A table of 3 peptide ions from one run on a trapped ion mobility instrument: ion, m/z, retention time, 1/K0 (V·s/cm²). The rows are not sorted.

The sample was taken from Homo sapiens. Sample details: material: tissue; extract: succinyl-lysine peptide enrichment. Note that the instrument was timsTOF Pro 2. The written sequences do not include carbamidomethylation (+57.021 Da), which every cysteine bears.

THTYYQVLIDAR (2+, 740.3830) RT 33.1 min; 1/K0 = 1.056
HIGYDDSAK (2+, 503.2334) RT 7.5 min; 1/K0 = 0.873
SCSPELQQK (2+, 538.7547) RT 8.1 min; 1/K0 = 0.878